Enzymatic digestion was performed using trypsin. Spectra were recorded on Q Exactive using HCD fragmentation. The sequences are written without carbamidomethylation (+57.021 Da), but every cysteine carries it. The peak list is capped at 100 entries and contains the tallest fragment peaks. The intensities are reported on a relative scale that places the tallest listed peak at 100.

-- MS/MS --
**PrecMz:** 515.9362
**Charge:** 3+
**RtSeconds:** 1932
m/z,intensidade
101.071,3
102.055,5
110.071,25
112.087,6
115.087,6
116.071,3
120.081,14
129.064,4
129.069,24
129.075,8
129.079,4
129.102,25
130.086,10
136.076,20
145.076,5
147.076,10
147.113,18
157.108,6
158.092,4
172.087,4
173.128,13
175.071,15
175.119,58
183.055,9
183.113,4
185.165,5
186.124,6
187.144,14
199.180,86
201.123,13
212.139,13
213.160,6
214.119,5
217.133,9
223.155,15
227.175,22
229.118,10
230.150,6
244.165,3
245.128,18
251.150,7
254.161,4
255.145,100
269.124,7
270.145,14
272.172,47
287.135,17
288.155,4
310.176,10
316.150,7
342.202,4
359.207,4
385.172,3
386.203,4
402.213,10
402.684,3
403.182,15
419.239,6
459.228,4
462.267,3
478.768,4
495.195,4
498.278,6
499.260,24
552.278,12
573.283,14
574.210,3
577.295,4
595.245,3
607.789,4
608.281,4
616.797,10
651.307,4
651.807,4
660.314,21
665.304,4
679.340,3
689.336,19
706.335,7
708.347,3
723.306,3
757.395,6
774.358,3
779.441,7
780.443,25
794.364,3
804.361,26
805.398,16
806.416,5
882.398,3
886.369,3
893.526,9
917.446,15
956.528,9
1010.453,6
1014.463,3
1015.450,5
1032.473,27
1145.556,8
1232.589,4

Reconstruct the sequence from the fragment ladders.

Given a precursor m/z of 515.9362 and a charge of 3+, the neutral mass equals 1544.787 Da.

Take water plus a proton (19.018) as the start and read the y series from the C-terminus:
y1 147.113: +128.095 = K
y2 310.176: +163.063 = Y
y4 552.278: +242.102 = a gap that fits N + Q (order open)
y5 689.336: +137.058 = H
y6 804.361: +115.025 = D
y7 917.446: +113.085 = L/I
y8 1032.473: +115.027 = D
y9 1145.556: +113.083 = L/I
y10 1232.589: +87.033 = S
From: last y ion; to: whole peptide (MH+); difference: 313.21 = a gap that this step does not resolve

So far the sequence reads (313.21 Da)SLDLDH(242.102 Da)YK, with masses in place of the unread parts. Leu and Ile weigh the same, so both are written L.

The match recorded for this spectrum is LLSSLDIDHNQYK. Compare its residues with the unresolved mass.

Gap 313.21 -> LLS (313.200)
Gap 242.102 -> NQ (242.102)
Its calculated mass is 1544.783 Da, and the precursor gives 1544.787.

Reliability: secure, 99%
Peak annotations: 199.180 a2; 1032.473 y8; 804.361 y6; 110.071 immonium H; 129.102 y1-H2O; 227.175 b2; 660.314 y11++; 136.076 immonium Y; 689.336 y5; 147.113 y1; 403.182 int(SSLD); 917.446 y7; 270.145 int(LSS-H2O); 573.283 y9++; 552.278 y4; 616.797 y10++; 147.076 y2-NH3++; 130.086 y1-NH3; 310.176 y2; 1145.556 y9; 316.150 int(SLD); 1015.450 y8-NH3; 608.281 y10-NH3++; 651.807 y11-NH3++; 607.789 y10-H2O++; 651.307 y11-H2O++; 495.195 int(DHNQ); 1232.589 y10; 459.228 y7++; 342.202 int(LDI); 288.155 int(LSS); 1014.463 y8-H2O; 402.684 y6++; 101.071 immonium Q; 708.347 y12-NH3++